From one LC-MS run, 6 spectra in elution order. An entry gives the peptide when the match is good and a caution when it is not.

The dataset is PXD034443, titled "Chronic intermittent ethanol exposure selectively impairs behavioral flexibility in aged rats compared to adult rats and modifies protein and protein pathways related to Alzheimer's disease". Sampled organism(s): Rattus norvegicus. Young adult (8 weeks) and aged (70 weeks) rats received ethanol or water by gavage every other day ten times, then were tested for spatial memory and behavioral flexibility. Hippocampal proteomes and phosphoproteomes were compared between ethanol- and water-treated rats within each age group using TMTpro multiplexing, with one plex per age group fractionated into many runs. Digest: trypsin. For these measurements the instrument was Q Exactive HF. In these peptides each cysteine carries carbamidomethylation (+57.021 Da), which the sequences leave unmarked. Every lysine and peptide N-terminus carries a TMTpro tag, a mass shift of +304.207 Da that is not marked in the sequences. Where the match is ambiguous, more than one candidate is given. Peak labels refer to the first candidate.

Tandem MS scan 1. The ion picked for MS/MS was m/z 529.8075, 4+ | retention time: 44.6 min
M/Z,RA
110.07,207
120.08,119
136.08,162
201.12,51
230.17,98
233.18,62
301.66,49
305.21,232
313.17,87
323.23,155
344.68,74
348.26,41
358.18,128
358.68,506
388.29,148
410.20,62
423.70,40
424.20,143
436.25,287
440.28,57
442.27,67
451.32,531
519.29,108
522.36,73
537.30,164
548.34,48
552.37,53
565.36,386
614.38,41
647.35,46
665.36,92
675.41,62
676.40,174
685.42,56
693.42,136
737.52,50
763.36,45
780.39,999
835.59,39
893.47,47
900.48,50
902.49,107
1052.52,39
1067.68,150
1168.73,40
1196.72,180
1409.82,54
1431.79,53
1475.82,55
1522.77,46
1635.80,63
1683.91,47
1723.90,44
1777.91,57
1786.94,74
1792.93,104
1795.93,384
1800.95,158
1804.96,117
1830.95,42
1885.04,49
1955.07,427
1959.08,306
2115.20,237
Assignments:
451.32 y1
614.38 y2
685.42 y3
1052.52 y6
737.52 b1
1431.79 b7
136.08 imm. Y
305.21 whole tag
Assignment: KVVETEDAYK plus a sodium ion in place of a proton (+21.982 Da), site not determined
Confidence in the match: about even, 40%

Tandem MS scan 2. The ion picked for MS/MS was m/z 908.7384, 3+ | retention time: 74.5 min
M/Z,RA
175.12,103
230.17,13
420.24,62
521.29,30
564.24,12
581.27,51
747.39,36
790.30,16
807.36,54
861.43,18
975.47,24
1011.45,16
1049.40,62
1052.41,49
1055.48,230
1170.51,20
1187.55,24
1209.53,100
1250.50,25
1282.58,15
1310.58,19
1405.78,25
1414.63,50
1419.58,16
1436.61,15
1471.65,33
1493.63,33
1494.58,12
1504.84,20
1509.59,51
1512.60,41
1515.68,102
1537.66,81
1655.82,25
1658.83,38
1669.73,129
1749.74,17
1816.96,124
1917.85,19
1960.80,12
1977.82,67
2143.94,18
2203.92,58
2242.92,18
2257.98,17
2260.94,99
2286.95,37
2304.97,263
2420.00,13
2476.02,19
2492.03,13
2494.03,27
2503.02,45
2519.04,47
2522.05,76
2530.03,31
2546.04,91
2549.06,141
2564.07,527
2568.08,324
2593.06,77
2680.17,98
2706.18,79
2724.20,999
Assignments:
175.12 y1
581.27 y4
807.36 y6
1055.48 y8
1170.51 y9
1414.63 y11
1515.68 y12
1749.74 y14
1977.82 y16
2203.92 y18
2304.97 y19
420.24 b1
521.29 b2
747.39 b4
861.43 b5
975.47 b6
1209.53 b8
1310.58 b9
1669.73 b12
1917.85 b14
2143.94 b16
2257.98 b17
564.24 y4-NH3
1960.80 y16-NH3
2286.95 y19-H2O
1282.58 a9
2724.20 precursor
Assignment: DTPENNPDTPFDFTPENYER and a sodium ion in place of a proton (+21.982 Da), position not fixed by the fragments
Confidence in the match: highly likely, 90%
From protein: NADH dehydrogenase [ubiquinone] flavoprotein 2, mitochondrial (Ndufv2, P19234)
Taxon: Rattus norvegicus

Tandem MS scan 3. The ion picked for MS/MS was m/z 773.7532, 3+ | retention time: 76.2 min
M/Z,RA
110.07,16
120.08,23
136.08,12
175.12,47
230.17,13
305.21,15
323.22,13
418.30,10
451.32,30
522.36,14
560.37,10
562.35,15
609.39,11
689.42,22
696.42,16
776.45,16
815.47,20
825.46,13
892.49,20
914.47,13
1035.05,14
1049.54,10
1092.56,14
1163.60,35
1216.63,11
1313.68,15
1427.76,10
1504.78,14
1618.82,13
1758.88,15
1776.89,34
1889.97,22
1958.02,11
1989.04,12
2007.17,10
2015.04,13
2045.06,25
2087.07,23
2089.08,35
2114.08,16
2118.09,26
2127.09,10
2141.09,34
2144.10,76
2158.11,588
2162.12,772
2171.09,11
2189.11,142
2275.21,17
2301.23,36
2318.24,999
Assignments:
175.12 y1
815.47 y8
1427.76 y14
1958.02 y19
562.35 b3
892.49 b6
1504.78 b12
1618.82 b13
1776.89 b15
1889.97 b16
1989.04 b17
1216.63 y12-NH3
1313.68 y13-NH3
1758.88 b15-H2O
305.21 whole tag
Assignment: GTVLCGPPPAVENASLVGVR with a sodium ion in place of a proton (+21.982 Da) (unlocalised)
Confidence in the match: about even, 40%

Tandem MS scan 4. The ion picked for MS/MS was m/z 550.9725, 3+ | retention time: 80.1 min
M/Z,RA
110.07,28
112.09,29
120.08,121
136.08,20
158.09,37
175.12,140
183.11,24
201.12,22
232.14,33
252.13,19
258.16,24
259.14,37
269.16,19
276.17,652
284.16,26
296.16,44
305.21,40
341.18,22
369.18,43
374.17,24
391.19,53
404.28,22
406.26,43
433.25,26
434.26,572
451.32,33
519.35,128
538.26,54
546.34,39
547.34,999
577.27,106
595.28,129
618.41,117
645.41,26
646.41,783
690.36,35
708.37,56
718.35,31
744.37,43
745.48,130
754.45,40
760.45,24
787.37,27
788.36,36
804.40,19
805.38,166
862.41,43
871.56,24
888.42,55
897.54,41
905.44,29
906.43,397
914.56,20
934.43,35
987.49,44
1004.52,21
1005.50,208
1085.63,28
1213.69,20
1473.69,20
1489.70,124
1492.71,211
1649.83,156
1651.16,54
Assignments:
175.12 y1
276.17 y2
391.19 y3
538.26 y4
595.28 y5
708.37 y6
805.38 y7
906.43 y8
1005.50 y9
434.26 b1
547.34 b2
646.41 b3
745.48 b4
158.09 y1-NH3
258.16 y2-H2O
259.14 y2-NH3
374.17 y3-NH3
577.27 y5-H2O
690.36 y6-H2O
787.37 y7-H2O
788.36 y7-NH3
888.42 y8-H2O
987.49 y9-H2O
406.26 a1
519.35 a2
618.41 a3
183.11 VT-H2O internal
201.12 VT internal
369.18 TN[Ammonia-loss]LG internal
112.09 imm. R-NH3
120.08 imm. F
305.21 whole tag
Assignment: ELVVTN[Ammonia-loss]LGFDTR
Confidence in the match: more likely than not, 75%

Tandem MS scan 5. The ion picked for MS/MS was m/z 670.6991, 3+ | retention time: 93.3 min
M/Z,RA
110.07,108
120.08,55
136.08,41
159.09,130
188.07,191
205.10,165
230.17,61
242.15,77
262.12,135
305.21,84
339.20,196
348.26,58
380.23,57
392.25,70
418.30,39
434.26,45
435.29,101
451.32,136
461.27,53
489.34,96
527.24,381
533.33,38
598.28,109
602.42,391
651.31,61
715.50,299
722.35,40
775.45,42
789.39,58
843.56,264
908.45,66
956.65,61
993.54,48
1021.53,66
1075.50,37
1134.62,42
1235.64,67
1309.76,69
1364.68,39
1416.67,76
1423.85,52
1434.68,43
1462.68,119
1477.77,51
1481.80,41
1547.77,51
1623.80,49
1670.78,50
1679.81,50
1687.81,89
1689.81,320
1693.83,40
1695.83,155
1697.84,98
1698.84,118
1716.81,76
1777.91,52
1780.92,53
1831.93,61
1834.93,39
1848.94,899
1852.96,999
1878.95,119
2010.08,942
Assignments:
451.32 y1
1235.64 y8
1364.68 y9
1477.77 y10
434.26 b1
533.33 b2
775.45 b4
2010.08 precursor
120.08 imm. F
305.21 whole tag
Assignment: EVIEAIAECAFK and a sodium ion in place of a proton (+21.982 Da), position not fixed by the fragments
Confidence in the match: less likely, 30%

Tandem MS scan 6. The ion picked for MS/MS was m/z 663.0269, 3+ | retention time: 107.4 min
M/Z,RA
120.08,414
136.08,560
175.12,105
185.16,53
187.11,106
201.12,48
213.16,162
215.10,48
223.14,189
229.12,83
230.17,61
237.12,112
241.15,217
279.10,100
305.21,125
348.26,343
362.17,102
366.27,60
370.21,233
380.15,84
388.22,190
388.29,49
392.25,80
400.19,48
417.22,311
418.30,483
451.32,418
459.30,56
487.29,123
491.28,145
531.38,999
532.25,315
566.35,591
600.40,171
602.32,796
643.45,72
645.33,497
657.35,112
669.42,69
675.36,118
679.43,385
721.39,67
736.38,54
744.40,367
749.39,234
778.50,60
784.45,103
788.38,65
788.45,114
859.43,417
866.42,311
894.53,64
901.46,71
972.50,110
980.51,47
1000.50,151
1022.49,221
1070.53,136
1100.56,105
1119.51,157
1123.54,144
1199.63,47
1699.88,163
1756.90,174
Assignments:
788.38 y7
901.46 y8
972.50 y9
1100.56 y10
1199.63 y11
491.28 b2
675.36 b4
788.45 b5
1699.88 b13
1756.90 b14
213.16 y2-H2O
348.26 a1
657.35 precursor-NH3³⁺
136.08 imm. Y
305.21 whole tag
Assignment: ADPSIVQALSLYDGLV and a sodium ion in place of a proton (+21.982 Da), position not fixed by the fragments
Confidence in the match: more likely than not, 75%